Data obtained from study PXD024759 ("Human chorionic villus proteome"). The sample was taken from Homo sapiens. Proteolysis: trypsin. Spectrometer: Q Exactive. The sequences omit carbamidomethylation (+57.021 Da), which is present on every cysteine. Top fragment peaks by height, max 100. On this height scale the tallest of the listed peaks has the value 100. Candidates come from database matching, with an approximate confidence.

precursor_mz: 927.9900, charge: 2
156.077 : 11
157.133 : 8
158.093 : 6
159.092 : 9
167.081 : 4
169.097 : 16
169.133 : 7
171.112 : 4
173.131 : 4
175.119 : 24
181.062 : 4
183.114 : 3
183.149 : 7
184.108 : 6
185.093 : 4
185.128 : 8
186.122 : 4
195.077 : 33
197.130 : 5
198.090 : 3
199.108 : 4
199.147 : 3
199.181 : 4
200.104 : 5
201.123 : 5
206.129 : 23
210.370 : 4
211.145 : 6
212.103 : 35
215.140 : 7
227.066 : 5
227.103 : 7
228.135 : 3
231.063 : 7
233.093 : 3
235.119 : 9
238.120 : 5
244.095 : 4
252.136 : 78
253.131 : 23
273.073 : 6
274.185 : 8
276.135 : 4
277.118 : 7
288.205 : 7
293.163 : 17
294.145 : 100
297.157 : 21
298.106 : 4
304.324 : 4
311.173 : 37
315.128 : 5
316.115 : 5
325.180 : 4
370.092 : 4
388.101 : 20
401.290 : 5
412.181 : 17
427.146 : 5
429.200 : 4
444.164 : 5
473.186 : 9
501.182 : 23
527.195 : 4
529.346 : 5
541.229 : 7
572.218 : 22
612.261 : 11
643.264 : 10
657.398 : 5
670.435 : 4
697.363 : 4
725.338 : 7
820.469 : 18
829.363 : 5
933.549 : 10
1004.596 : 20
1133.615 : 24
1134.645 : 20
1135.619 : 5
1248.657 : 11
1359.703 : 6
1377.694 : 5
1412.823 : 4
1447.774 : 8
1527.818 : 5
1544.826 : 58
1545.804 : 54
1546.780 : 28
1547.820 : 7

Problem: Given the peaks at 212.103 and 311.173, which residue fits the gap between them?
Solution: Spacing 99.070 -> valine (V), residue mass 99.068.

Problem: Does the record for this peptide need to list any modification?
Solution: Negative.

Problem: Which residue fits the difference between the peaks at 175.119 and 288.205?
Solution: The separation is 113.086, consistent with leucine or isoleucine (L/I) at residue mass 113.084.

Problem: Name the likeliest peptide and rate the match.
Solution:
* NPVPAQDEALYQQLLR [very high, 99%]

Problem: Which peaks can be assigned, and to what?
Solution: 158.093 -> y1-NH3; 175.119 -> y1; 184.108 -> a2; 195.077 -> b2-NH3; 212.103 -> b2; 288.205 -> y2; 293.163 -> b3-H2O; 294.145 -> b3-NH3; 297.157 -> internal PAQ; 298.106 -> internal DEA-H2O; 311.173 -> b3; 315.128 -> internal AQD; 316.115 -> internal DEA; 401.290 -> y3; 412.181 -> internal PAQD; 429.200 -> internal DEAL; 529.346 -> y4; 541.229 -> internal PAQDE; 612.261 -> internal PAQDEA; 657.398 -> y5; 820.469 -> y6; 933.549 -> y7; 1004.596 -> y8; 1133.615 -> y9; 1248.657 -> y10; 1359.703 -> y11-NH3; 1447.774 -> y12; 1544.826 -> y13

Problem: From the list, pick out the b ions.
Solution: b2 and b3.

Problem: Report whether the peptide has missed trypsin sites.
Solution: No missed sites.

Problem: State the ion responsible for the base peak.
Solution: The ion b3-NH3 accounts for m/z 294.145: the first 3 residues (NPV), charge 1+ after loss of ammonia.

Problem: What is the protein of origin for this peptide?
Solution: Chloride intracellular channel protein 3 (CLIC3, O95833), residues 118 to 133.